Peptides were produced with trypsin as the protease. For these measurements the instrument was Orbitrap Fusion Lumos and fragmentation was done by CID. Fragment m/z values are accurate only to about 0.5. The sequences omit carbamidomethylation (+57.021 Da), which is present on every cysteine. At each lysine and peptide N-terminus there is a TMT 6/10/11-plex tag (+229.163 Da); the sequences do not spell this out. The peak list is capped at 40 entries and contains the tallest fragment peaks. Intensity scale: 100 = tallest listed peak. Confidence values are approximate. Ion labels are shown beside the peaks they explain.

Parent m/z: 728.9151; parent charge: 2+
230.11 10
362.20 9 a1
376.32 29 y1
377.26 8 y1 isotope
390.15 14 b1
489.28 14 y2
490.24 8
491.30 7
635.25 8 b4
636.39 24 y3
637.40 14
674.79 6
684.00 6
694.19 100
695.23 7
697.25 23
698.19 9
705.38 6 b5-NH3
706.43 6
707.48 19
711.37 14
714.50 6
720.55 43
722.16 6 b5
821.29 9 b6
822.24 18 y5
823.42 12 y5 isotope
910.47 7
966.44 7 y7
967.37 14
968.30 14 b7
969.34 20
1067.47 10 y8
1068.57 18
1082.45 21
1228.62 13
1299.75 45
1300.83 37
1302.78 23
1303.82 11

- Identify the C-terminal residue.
  Lysine, i.e. K.

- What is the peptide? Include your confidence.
  CTGSSVFLK (prob. 99%)

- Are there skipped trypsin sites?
  The peptide contains none.

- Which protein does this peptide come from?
  ATP-binding cassette sub-family A member 6 (Abca6, Q8K441), residues 693 to 701.